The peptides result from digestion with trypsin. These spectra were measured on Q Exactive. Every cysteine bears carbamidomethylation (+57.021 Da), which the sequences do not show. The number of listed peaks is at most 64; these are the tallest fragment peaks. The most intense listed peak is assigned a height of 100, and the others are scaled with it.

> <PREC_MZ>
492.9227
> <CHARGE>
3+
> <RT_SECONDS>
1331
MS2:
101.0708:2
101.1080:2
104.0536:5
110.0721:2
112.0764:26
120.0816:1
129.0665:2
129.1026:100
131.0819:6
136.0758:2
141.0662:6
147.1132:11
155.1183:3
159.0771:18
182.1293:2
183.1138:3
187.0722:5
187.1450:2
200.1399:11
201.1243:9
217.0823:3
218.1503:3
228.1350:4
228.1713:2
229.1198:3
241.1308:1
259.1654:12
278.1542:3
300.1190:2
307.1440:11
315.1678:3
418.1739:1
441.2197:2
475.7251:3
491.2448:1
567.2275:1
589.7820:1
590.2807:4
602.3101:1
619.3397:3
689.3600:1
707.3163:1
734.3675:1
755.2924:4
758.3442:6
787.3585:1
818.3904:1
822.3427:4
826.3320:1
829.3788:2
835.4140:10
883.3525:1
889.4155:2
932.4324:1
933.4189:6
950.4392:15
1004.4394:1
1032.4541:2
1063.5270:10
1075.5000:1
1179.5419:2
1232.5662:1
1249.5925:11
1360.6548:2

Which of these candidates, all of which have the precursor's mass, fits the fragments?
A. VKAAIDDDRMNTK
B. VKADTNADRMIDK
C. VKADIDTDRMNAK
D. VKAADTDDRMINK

C; VKADIDTDRMNAK. Count the b and y ions that match: 4 for A, 6 for B, 11 for C and 5 for D.

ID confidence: very strong
Peak labels:
147.1132	y1
218.1503	y2
619.3397	y5
734.3675	y6
835.4140	y7
950.4392	y8
475.7251	y8++
1063.5270	y9
589.7820	y10++
1249.5925	y11
228.1713	b2
129.1026	y1-H2O
200.1399	y2-H2O
201.1243	y2-NH3
315.1678	y3-NH3
602.3101	y5-NH3
818.3904	y7-NH3
932.4324	y8-H2O
933.4189	y8-NH3
1232.5662	y11-NH3
1360.6548	y12-NH3
101.1080	imm K
104.0536	imm M
Probably co-isolated: TGAGMMECK [z=2] - b2 159.0771, y2 307.1440, y4 567.2275, y6 755.2924, y7 826.3320, y8 883.3525